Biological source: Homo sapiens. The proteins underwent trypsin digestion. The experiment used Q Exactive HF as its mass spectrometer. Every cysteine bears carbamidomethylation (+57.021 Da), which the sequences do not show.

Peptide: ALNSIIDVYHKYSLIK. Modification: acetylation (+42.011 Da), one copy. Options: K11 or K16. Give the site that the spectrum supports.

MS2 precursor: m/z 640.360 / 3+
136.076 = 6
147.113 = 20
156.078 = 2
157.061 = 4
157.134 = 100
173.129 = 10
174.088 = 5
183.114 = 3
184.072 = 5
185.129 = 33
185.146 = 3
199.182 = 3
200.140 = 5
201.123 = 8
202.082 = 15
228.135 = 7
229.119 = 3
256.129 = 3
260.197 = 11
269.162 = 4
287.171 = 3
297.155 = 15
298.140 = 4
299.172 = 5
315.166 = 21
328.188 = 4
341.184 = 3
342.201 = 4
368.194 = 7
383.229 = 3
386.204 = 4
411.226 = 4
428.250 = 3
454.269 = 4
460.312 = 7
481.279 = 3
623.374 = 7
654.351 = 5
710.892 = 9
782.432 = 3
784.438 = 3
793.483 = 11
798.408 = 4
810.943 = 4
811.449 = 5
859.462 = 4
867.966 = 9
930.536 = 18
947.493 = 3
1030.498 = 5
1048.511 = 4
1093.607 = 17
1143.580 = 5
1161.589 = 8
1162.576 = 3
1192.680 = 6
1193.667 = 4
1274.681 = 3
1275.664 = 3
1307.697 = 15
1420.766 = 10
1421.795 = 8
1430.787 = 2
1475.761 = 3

Site assignment: K11 (ALNSIIDVYHK(+42.01)YSLIK). y1 at 147.113, y2 at 260.197 and y4 at 460.312 will fit K11 but will not fit K16.

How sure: 0.90
Peaks accounted for: y1 147.113, y2 260.197, y4 460.312, y5 623.374, y6 793.483, y7 930.536, y8 1093.607, y9 1192.680, y10 1307.697, y10²⁺ 654.351, y11 1420.766, y11²⁺ 710.892, y13²⁺ 810.943, y14²⁺ 867.966, b2 185.129, b3 299.172, b4 386.204, y14-NH3²⁺ 859.462, b4-H2O 368.194, b5-H2O 481.279, a2 157.134, internal SI-CO 173.129, internal NS-CO 174.088, internal SI-H2O 183.114, internal NS-H2O 184.072, internal LN-CO 200.140, internal SI 201.123, internal NS 202.082, internal LN 228.135, internal ID 229.119, internal LNS-H2O 297.155, internal LNS 315.166, internal IDV 328.188, internal IID 342.201, internal LNSI 428.250, Y immonium 136.076, y13²⁺ 13C 811.449